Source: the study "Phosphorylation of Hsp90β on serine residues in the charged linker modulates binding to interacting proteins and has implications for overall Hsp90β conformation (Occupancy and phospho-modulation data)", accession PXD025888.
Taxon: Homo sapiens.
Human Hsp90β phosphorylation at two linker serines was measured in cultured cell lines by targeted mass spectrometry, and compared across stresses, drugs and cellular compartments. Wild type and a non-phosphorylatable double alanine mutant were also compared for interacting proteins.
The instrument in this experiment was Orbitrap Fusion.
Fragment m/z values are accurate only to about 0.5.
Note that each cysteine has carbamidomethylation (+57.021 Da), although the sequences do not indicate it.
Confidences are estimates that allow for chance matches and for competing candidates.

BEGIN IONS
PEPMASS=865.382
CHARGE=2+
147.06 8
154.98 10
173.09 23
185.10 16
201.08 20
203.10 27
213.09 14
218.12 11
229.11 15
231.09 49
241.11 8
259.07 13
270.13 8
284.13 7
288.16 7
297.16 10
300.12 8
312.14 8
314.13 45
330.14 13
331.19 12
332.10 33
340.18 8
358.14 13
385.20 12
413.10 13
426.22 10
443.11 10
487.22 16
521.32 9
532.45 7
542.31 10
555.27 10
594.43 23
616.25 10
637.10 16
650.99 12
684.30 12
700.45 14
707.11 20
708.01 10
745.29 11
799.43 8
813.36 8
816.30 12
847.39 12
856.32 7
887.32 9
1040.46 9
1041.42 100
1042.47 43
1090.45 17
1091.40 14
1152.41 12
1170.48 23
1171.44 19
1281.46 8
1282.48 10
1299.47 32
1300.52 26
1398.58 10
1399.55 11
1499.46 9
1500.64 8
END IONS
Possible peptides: {"TETVEEPMEEEEAAK[Label:13C(6)15N(2)]": "very high"}
Modified residues: a heavy SILAC label on K15 | Elemental formula: C64[13C]6H112N14[15N]2O32S | Calculated mass: 1728.7491 Da | Bond coverage: 11 of 14 | Order not fixed by the main ion series: T1-E2, P7-M8
Ions assigned: 154.98: y1, 297.16: y3, 426.22: y4, 555.27: y5, 684.30: y6, 813.36: y7, 1041.42: y9, 521.32: y9(2+), 1170.48: y10, 1299.47: y11, 1398.58: y12, 231.09: b2, 332.10: b3, 1281.46: y11-H2O, 1282.48: y11-NH3, 213.09: b2-H2O, 314.13: b3-H2O, 413.10: b4-H2O, 542.31: b5-H2O, 203.10: a2, 856.32: precursor-H2O(2+), 1042.47: y9 isotope, 1171.44: y10 isotope, 1300.52: y11 isotope, 1399.55: y12 isotope